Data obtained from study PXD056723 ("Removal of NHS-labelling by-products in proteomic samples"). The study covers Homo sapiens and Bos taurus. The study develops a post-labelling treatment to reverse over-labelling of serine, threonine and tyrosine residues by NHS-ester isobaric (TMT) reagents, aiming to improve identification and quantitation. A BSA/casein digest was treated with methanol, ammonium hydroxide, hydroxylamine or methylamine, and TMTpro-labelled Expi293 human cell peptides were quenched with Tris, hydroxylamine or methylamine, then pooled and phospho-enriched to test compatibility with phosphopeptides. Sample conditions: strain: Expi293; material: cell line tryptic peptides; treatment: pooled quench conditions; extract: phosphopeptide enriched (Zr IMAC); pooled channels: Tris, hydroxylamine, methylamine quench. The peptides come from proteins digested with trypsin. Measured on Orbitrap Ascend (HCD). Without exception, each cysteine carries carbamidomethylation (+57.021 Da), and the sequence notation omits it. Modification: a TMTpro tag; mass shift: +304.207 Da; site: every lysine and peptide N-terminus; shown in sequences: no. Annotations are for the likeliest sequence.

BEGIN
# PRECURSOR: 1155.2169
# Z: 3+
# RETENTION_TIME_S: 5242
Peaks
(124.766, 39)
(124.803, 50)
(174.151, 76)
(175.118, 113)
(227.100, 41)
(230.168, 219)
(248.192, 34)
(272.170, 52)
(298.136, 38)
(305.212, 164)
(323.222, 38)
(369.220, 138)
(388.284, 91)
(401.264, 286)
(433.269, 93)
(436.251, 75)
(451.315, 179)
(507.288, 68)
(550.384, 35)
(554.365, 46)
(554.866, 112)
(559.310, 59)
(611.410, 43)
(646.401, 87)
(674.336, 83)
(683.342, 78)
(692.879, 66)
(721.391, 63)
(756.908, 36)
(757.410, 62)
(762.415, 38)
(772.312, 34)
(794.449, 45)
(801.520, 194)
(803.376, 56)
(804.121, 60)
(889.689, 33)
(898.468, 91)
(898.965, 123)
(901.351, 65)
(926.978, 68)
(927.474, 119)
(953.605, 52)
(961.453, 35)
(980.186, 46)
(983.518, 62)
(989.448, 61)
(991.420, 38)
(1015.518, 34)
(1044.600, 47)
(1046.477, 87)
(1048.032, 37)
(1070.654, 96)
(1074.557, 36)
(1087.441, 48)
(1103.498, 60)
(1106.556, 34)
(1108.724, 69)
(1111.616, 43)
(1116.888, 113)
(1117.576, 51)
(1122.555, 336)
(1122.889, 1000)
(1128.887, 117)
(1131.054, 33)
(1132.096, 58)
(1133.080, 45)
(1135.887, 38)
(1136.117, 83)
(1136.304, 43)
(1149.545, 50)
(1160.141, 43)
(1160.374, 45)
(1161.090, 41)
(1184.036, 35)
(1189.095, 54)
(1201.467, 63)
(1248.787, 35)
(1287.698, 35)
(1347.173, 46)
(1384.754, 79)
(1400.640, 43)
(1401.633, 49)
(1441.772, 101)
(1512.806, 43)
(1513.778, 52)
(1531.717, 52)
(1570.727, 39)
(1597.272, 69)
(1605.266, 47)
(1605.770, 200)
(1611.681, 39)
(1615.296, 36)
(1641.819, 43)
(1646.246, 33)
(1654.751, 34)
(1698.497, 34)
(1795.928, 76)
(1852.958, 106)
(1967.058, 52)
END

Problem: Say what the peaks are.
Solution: 175.118 y1 +R | 272.170 y2 +P | 369.220 y3 +P | 801.520 y4 +K | 401.264 y4^2 | 1044.600 y6 +QD | 1287.698 y8 +GW | 1384.754 y9 +P | 692.879 y9^2 | 1441.772 y10 +G | 721.391 y10^2 | 1512.806 y11 +A | 756.908 y11^2 | 1795.928 y14 +PGE | 898.468 y14^2 | 1852.958 y15 +G | 926.978 y15^2 | 983.518 y16^2 +L | 1048.032 y17^2 +E | 1132.096 y19^2 +PA | 1189.095 y21^2 +GG | 433.269 b1 +Q | 772.312 b4 +GS[+79.9663]D | 901.351 b5 +E | 1087.441 b6 +W | 1201.467 b8 +GG | 1611.681 b12 | 1074.557 y18-H2O^2 | 559.310 b3-H3PO4 | 674.336 b4-H3PO4 | 803.376 b5-H3PO4 | 989.448 b6-H3PO4 | 1046.477 b7-H3PO4 | 1103.498 b8-H3PO4 | 1400.640 b11-H3PO4 | 1570.727 b13-H3PO4 | 1122.555 precursor-H3PO4^3 | 1149.545 precursor-NH3^3 | 298.136 internal PAE | 305.212 intact tag | 757.410 y11^2 isotope | 898.965 y14^2 isotope | 927.474 y15^2 isotope | 1122.889 precursor-H3PO4^3 isotope | 1401.633 b11-H3PO4 isotope

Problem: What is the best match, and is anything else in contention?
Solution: QGS[+79.9663]DEWGGPAELGPGEAGPGWQDKPPR
Match probability: 99%
Also possible: n/a

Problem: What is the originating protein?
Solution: Protein Smaug homolog 2 (SAMD4B, Q5PRF9, Homo sapiens), residues 170 to 196.

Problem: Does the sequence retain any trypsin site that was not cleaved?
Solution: Count: 0.